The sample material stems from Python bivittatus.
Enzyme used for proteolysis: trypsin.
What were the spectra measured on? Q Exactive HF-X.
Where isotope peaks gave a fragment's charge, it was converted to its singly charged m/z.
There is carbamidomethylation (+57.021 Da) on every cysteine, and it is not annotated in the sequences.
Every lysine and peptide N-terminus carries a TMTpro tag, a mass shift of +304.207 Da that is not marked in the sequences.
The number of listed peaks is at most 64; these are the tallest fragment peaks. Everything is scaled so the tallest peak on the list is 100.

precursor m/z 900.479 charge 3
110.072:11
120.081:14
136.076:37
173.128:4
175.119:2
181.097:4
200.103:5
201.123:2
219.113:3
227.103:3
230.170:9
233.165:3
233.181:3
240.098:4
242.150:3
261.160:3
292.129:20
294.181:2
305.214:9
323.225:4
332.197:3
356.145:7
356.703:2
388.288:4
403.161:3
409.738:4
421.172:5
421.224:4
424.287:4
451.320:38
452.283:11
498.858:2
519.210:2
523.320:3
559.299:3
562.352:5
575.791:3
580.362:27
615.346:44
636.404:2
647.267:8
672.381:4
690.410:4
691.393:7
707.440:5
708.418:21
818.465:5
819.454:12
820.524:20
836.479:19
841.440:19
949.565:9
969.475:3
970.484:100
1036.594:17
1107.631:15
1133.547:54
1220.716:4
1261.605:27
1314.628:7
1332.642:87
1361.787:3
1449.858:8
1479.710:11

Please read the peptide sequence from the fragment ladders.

Precursor: m/z 900.479; charge: 3+; neutral mass: 2698.415 Da.

From the C-terminus, the y series, with water plus one proton (19.018) as its origin:
y1 451.320: +432.302 = K(+304.21)
y2 580.362: +129.042 = E
y3 708.418: +128.056 = Q
y4 836.479: +128.061 = Q
y5 949.565: +113.086 = L/I
y6 1036.594: +87.029 = S
y7 1107.631: +71.037 = A
y8 1220.716: +113.085 = L/I
Interval from the last y ion to the full peptide (MH+): 1478.71 = residues not identified by this step

Take a proton (1.007) as the start and read the b series from the N-terminus:
b1 452.283: +451.276 = F with the terminal +304.21
b2 615.346: +163.063 = Y
b4 841.440: +226.094 = a gap that could be E + P
b5 970.484: +129.044 = E
b6 1133.547: +163.063 = Y
b7 1261.605: +128.058 = Q
b8 1332.642: +71.037 = A
b9 1479.710: +147.068 = F

Combined: FY[226.094 Da]EYQAFLASLQQEK. These steps give only the mass of each gap. L is written for L/I.

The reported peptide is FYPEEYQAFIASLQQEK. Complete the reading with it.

- PE: calculated 226.095, observed 226.094
Total: 2698.414 Da calculated, 2698.415 Da from the precursor.

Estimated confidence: high
Fragment ions: y1 +K at 451.320, y2 +E at 580.362, y3 +Q at 708.418, y4 +Q at 836.479, y5 +L at 949.565, y6 +S at 1036.594, y7 +A at 1107.631, y8 +I at 1220.716, b1 +F at 452.283, b2 +Y at 615.346, b4 +PE at 841.440, b5 +E at 970.484, b6 +Y at 1133.547, b7 +Q at 1261.605, b8 +A at 1332.642, b9 +F at 1479.710, y2-H2O at 562.352, y3-H2O at 690.410, y3-NH3 at 691.393, y4-H2O at 818.465, y4-NH3 at 819.454, y4-H2O++ at 409.738, b8-H2O at 1314.628, a1 at 424.287, int. SL-CO at 173.128, int. QA at 200.103, int. SL at 201.123, int. AF at 219.113, int. PE at 227.103, int. FI-CO at 233.165, int. LQ at 242.150, int. FI at 261.160, int. YQ at 292.129, int. AFI at 332.197, int. PEE at 356.145, int. EYQ-H2O at 403.161, int. EYQ at 421.172, int. YPEE at 519.210, int. PEEYQ at 647.267, imm(F) at 120.081, imm(Y) at 136.076, cleaved tag at 305.214